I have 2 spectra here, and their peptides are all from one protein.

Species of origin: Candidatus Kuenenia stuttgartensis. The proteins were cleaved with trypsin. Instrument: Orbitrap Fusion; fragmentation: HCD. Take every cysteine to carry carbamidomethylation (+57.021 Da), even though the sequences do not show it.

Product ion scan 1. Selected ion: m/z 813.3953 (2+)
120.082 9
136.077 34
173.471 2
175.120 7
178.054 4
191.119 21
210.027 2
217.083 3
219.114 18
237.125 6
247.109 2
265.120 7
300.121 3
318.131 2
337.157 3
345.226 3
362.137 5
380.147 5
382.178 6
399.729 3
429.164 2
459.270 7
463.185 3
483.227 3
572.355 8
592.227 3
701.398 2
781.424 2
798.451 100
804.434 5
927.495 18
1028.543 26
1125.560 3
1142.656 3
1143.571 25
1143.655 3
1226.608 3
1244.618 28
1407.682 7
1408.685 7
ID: AFYTDTEPEINAVR
Confidence in the match: 0.99
Annotated peaks:
120.082 9 imm(F)
136.077 34 imm(Y)
173.471 2 unassigned
175.120 7 y1
178.054 4 unassigned
191.119 21 a2
210.027 2 unassigned
217.083 3 internal-TD
219.114 18 b2
237.125 6 internal-YT-CO
247.109 2 internal-YT-H2O
265.120 7 internal-YT
300.121 3 internal-TDT-H2O
318.131 2 internal-TDT
337.157 3 unassigned
345.226 3 y3
362.137 5 internal-YTD-H2O
380.147 5 internal-YTD
382.178 6 b3
399.729 3 y7 2+
429.164 2 unassigned
459.270 7 y4
463.185 3 unassigned
483.227 3 b4
572.355 8 y5
592.227 3 unassigned
701.398 2 y6
781.424 2 y7-NH3
798.451 100 y7
804.434 5 unassigned
927.495 18 y8
1028.543 26 y9
1125.560 3 y10-H2O
1142.656 3 unassigned
1143.571 25 y10
1143.655 3 unassigned
1226.608 3 y11-H2O
1244.618 28 y11
1407.682 7 y12
1408.685 7 y12 13C

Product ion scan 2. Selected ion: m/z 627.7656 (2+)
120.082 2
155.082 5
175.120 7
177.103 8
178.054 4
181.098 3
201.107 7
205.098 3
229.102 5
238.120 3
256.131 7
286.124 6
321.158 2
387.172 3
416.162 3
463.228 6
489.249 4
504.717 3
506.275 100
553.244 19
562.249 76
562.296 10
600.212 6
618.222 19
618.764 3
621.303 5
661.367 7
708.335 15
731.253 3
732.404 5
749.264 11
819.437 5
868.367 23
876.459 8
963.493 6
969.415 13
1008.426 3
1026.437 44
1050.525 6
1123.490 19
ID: MPGTCSDPAYR
Confidence in the match: 0.99
Annotated peaks:
120.082 2 unassigned
155.082 5 internal-PG
175.120 7 y1
177.103 8 unassigned
178.054 4 unassigned
181.098 3 unassigned
201.107 7 a2
205.098 3 unassigned
229.102 5 b2
238.120 3 internal-PGT-H2O
256.131 7 internal-PGT
286.124 6 b3
321.158 2 y2-NH3
387.172 3 b4
416.162 3 internal-PGTC
463.228 6 unassigned
489.249 4 y4-NH3
504.717 3 y9-H2O 2+
506.275 100 y4
553.244 19 y10-H2O 2+
562.249 76 y10 2+
562.296 10 unassigned
600.212 6 unassigned
618.222 19 internal-PGTCSD
618.764 3 p-H2O 2+
621.303 5 y5
661.367 7 unassigned
708.335 15 y6
731.253 3 b7-H2O
732.404 5 unassigned
749.264 11 b7
819.437 5 unassigned
868.367 23 y7
876.459 8 unassigned
963.493 6 unassigned
969.415 13 y8
1008.426 3 y9-H2O
1026.437 44 y9
1050.525 6 unassigned
1123.490 19 y10

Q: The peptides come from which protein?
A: Formate--tetrahydrofolate ligase (ftsH, Q1PUK7, Kuenenia stuttgartiensis).

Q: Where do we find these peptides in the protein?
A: AFYTDTEPEINAVR (410-423), MPGTCSDPAYR (562-572).

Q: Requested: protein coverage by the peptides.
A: 25/587 residues (4%).